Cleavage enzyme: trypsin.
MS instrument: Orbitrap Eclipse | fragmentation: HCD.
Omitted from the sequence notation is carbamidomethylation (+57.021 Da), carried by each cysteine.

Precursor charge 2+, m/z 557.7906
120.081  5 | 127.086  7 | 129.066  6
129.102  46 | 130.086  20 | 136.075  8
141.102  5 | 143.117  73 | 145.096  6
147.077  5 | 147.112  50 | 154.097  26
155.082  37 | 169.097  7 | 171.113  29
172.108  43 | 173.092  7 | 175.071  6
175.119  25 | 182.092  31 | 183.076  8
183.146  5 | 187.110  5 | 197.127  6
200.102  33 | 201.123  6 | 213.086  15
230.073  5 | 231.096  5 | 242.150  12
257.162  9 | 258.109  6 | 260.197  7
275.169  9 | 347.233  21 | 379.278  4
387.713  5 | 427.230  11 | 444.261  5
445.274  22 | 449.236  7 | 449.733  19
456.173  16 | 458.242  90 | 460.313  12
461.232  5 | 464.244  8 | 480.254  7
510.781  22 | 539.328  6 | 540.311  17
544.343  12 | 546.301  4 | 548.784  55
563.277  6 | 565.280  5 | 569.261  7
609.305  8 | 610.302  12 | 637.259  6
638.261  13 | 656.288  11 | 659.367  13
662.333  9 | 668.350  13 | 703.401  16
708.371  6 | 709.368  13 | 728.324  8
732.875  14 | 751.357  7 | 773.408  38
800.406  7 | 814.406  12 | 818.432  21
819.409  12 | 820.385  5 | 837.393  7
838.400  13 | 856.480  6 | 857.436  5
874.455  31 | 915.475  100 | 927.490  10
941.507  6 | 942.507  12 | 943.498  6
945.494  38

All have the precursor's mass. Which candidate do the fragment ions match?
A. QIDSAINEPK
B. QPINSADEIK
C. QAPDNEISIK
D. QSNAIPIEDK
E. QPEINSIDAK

QAPDNEISIK, choice C.

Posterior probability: 99%
Peaks accounted for: 129.102: y1-H2O, 130.086: y1-NH3, 147.112: y1, 172.108: a2, 182.092: b2-H2O, 183.076: b2-NH3, 200.102: b2, 260.197: y2, 347.233: y3, 449.236: y8-H2O²⁺, 449.733: y8-NH3²⁺, 456.173: internal PDNE, 458.242: y8²⁺, 460.313: y4, 548.784: prec-H2O²⁺, 569.261: internal PDNEI, 637.259: b6-H2O, 656.288: internal PDNEIS, 703.401: y6, 800.406: y7-H2O, 818.432: y7, 915.475: y8
Another precursor seems to contribute: GIATNDVGIQK (2+), giving 171.113: b2, 242.150: b3, 275.169: y2, 445.274: y4, 544.343: y5, 945.494: y9